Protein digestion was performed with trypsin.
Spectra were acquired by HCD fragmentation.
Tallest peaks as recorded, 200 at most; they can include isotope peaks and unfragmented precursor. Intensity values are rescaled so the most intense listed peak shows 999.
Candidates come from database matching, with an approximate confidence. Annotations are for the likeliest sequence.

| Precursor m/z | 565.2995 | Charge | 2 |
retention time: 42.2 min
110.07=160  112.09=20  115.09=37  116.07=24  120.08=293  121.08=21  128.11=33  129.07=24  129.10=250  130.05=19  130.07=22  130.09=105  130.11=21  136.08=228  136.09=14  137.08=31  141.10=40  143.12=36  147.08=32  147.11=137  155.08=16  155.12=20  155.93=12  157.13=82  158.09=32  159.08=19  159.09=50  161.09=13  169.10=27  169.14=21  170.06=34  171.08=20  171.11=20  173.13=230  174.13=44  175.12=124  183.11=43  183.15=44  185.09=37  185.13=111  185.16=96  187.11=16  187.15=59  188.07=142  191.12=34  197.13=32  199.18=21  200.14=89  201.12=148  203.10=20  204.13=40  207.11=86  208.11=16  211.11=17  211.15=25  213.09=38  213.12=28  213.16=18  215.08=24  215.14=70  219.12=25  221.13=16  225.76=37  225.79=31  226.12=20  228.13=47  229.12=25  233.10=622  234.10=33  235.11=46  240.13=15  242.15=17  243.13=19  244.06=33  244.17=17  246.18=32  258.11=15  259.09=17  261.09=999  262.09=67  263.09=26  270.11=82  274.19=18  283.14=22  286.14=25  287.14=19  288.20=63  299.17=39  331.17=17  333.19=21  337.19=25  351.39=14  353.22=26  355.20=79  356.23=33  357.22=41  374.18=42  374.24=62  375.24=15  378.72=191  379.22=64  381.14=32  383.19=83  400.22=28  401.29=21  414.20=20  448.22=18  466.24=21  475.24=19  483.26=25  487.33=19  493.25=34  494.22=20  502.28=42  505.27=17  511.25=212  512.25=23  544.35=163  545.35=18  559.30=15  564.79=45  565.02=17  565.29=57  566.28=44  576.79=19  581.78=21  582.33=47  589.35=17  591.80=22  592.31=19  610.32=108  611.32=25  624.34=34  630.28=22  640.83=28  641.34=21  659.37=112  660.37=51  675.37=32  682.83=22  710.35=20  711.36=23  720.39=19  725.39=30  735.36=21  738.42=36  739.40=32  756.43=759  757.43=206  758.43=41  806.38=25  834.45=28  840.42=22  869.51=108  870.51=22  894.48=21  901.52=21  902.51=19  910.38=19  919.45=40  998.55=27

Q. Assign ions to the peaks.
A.
147.11 → y1 +K
246.18 → y2 +V
374.24 → y3 +Q
487.33 → y4 +L
544.35 → y5 +G
659.37 → y6 +D
756.43 → y7 +P
378.72 → y7(2+)
869.51 → y8 +I
998.55 → y9 +E
261.09 → b2 +ME
374.18 → b3 +I
129.10 → y1-H2O
130.09 → y1-NH3
356.23 → y3-H2O
357.22 → y3-NH3
738.42 → y7-H2O
739.40 → y7-NH3
233.10 → a2
143.12 → int GL-CO
171.11 → int GL
183.15 → int IP-CO
185.09 → int PD-CO
200.14 → int QV-CO
211.15 → int IP
213.09 → int PD
215.14 → int EI-CO
228.13 → int QV
242.15 → int LQ
243.13 → int EI
270.11 → int PDG
286.14 → int DGL
299.17 → int GLQ
383.19 → int IPDG
414.20 → int DGLQ
511.25 → int PDGLQ
610.32 → int PDGLQV
234.10 → a2+i
262.09 → b2+i
375.24 → y3+i
379.22 → y7(2+)+i
512.25 → int PDGLQ+i
545.35 → y5+i
611.32 → int PDGLQV+i
660.37 → y6+i
757.43 → y7+i
758.43 → y7+2i
870.51 → y8+i

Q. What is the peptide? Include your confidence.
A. MEIPDGLQVK (confident, 99%)

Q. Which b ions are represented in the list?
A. b2 and b3.

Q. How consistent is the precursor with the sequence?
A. Compared with the calculated m/z (565.2997), the error amounts to -0.4 ppm.

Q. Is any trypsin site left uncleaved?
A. Missed cleavages: none.

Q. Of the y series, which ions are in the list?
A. y1, y2, y3, y4, y5, y6, y7, y8 and y9.